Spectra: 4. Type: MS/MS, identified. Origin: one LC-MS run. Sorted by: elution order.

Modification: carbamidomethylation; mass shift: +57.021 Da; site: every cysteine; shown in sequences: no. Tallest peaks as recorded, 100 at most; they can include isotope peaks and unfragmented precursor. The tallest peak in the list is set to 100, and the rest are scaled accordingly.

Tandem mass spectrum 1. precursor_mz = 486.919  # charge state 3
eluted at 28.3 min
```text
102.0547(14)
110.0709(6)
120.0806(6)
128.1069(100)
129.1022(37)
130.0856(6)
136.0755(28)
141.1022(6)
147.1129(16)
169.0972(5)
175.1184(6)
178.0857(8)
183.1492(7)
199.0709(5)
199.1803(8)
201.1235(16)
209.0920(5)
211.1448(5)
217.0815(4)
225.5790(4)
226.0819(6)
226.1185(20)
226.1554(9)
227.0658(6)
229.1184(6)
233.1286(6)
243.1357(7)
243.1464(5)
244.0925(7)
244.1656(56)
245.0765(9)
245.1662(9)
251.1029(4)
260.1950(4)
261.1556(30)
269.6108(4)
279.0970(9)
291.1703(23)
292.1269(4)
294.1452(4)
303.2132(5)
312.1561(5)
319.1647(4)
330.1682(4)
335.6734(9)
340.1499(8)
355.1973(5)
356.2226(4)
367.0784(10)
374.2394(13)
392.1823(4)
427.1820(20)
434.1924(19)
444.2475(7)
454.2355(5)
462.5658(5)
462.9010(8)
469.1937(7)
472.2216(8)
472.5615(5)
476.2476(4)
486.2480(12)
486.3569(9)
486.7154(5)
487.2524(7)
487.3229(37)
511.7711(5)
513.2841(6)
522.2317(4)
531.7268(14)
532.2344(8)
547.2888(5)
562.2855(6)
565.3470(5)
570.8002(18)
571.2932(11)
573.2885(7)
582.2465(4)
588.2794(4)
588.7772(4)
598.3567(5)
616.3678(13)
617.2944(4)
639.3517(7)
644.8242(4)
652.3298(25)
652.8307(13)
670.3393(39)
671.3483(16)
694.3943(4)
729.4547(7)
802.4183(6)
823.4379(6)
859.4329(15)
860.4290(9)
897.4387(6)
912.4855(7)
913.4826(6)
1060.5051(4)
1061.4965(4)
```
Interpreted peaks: [(147.1129, "y1"), (244.1656, "y2"), (444.2475, "y4"), (573.2885, "y5"), (670.3393, "y6"), (335.6734, "y6^2+"), (912.4855, "y8"), (513.2841, "y9^2+"), (570.8002, "y10^2+"), (652.3298, "y11^2+"), (319.1647, "b2"), (434.1924, "b3"), (129.1022, "y1-H2O"), (130.0856, "y1-NH3"), (226.1554, "y2-H2O"), (355.1973, "y3-H2O"), (562.2855, "y10-NH3^2+"), (128.1069, "a1"), (291.1703, "a2"), (201.1235, "int DL-CO"), (229.1184, "int DL"), (243.1464, "int NK"), (251.1029, "int YD-CO"), (279.0970, "int YD"), (392.1823, "int YDL"), (427.1820, "int PEAE"), (102.0547, "immonium E"), (136.0755, "immonium Y"), (245.1662, "y2 M+1"), (652.8307, "y11^2+ M+1"), (671.3483, "y6 M+1"), (913.4826, "y8 M+1")]
Matches:
* (+42.01)-IYDLNKPEAEPK, confident, 99%

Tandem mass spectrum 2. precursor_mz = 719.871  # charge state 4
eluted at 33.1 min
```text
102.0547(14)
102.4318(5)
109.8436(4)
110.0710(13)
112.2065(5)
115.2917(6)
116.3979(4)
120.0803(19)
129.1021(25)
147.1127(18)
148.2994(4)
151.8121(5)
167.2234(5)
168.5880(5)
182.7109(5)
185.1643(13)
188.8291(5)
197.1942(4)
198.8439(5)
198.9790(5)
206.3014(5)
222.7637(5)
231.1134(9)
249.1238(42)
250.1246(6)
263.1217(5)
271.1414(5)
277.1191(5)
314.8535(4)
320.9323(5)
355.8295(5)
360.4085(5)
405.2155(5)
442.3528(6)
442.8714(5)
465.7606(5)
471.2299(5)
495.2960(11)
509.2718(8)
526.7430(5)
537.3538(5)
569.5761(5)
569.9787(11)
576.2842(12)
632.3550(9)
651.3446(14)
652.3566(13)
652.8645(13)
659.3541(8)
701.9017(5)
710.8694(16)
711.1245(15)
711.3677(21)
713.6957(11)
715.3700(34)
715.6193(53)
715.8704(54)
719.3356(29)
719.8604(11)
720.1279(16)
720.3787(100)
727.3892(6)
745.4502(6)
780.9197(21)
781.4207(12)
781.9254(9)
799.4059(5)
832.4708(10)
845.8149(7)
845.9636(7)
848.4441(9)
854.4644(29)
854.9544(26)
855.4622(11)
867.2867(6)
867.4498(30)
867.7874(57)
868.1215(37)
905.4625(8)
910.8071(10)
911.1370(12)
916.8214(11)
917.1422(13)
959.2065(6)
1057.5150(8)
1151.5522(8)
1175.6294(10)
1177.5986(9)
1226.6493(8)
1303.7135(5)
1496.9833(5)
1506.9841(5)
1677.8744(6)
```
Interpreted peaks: [(147.1127, "y1"), (495.2960, "y4"), (632.3550, "y5"), (745.4502, "y6"), (832.4708, "y7"), (1175.6294, "y10"), (1303.7135, "y11"), (652.3566, "y11^2+"), (701.9017, "y12^2+"), (780.9197, "y14^2+"), (854.4644, "y15^2+"), (569.9787, "y15^3+"), (848.4441, "y23^3+"), (867.4498, "y24^3+"), (277.1191, "b2"), (471.2299, "b9^2+"), (910.8071, "b25^3+"), (129.1021, "y1-H2O"), (845.9636, "y15-NH3^2+"), (526.7430, "b10-H2O^2+"), (1151.5522, "b11-H2O"), (576.2842, "b11-H2O^2+"), (1057.5150, "b20-H2O^2+"), (102.0547, "a1"), (249.1238, "a2"), (715.3700, "p-H2O^4+"), (715.6193, "p-NH3^4+"), (405.2155, "int VFGT"), (110.0710, "immonium H"), (120.0803, "immonium F"), (250.1246, "a2 M+1"), (652.8645, "y11^2+ M+1"), (715.8704, "p-NH3^4+ M+1"), (781.4207, "y14^2+ M+1"), (781.9254, "y14^2+ M+2"), (867.7874, "y24^3+ M+1"), (868.1215, "y24^3+ M+2"), (911.1370, "b25^3+ M+1")]
Matches:
* EFGGGHIKDEVFGTVKEDVSLHGYKK, probable, 90%

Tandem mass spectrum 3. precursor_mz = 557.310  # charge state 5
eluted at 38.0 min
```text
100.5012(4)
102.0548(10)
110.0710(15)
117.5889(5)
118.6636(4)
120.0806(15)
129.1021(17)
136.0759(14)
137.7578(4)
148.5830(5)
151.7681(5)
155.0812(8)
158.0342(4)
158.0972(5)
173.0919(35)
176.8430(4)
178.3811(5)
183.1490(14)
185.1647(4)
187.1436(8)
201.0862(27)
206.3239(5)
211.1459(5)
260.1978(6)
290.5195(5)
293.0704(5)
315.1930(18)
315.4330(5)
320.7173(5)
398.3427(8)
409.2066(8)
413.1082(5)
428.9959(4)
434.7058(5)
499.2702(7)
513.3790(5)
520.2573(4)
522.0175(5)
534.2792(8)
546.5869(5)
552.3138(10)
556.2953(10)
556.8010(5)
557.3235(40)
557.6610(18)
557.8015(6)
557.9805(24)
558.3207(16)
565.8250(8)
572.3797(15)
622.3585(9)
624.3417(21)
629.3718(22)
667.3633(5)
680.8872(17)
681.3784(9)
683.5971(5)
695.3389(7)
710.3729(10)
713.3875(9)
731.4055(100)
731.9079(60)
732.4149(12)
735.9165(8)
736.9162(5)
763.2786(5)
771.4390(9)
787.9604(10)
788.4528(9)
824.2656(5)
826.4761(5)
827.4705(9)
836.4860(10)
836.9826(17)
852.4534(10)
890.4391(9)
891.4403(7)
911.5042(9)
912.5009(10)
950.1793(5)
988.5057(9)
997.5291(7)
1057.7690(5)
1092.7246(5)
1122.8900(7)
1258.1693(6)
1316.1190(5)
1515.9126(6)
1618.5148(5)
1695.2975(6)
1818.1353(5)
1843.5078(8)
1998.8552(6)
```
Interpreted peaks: [(260.1978, "y2"), (572.3797, "y5"), (624.3417, "y10^2+"), (680.8872, "y11^2+"), (731.4055, "y12^2+"), (787.9604, "y13^2+"), (836.4860, "y14^2+"), (201.0862, "b2"), (713.3875, "b7"), (826.4761, "b8"), (997.5291, "b10"), (499.2702, "b10^2+"), (129.1021, "y1-H2O"), (827.4705, "y14-H2O^2+"), (173.0919, "a2"), (102.0548, "immonium E"), (120.0806, "immonium F"), (731.9079, "y12^2+ M+1"), (732.4149, "y12^2+ M+2"), (836.9826, "y14^2+ M+1")]
Matches:
* AEN(+0.98)GKLVINGNPITIFQERDPSKIK, probable, 90%

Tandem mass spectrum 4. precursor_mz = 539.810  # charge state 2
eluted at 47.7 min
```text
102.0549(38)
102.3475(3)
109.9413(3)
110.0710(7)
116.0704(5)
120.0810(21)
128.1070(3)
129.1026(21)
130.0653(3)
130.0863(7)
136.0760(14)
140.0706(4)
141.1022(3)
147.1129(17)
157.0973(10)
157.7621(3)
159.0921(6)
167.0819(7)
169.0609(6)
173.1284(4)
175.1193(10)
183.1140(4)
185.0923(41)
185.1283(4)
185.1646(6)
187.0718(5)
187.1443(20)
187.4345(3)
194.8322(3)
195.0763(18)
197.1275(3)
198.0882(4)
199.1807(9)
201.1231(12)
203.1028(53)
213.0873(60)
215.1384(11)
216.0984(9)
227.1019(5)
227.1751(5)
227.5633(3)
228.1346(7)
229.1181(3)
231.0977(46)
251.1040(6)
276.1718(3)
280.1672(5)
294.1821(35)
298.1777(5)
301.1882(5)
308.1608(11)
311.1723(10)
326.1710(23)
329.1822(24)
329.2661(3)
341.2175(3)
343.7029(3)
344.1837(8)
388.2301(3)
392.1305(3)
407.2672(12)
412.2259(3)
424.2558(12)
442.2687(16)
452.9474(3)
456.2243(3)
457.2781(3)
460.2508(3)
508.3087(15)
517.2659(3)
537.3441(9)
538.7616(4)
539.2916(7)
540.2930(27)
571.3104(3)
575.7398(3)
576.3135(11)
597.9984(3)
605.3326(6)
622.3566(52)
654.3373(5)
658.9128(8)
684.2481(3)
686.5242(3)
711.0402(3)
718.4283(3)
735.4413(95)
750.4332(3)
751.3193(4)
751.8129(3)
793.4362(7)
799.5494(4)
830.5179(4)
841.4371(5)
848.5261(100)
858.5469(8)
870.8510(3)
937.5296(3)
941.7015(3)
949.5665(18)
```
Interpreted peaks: [(147.1129, "y1"), (294.1821, "y2"), (407.2672, "y3"), (508.3087, "y4"), (622.3566, "y5"), (735.4413, "y6"), (848.5261, "y7"), (949.5665, "y8"), (231.0977, "b2"), (344.1837, "b3"), (571.3104, "b5"), (129.1026, "y1-H2O"), (130.0863, "y1-NH3"), (276.1718, "y2-H2O"), (605.3326, "y5-NH3"), (830.5179, "y7-H2O"), (213.0873, "b2-H2O"), (326.1710, "b3-H2O"), (102.0549, "a1"), (203.1028, "a2"), (187.1443, "int TL-CO"), (197.1275, "int TL-H2O"), (198.0882, "int NT-H2O"), (199.1807, "int LI-CO"), (215.1384, "int TL"), (216.0984, "int NT"), (227.1751, "int LI"), (228.1346, "int IN"), (311.1723, "int INT-H2O"), (329.1822, "int INT"), (341.2175, "int LIN"), (442.2687, "int TLIN"), (120.0810, "immonium F")]
Matches:
* (+42.01)-STLINTLFK, confident, 99%

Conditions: organism=Homo sapiens. The proteins were cleaved with trypsin. MS2 fragmentation method: HCD.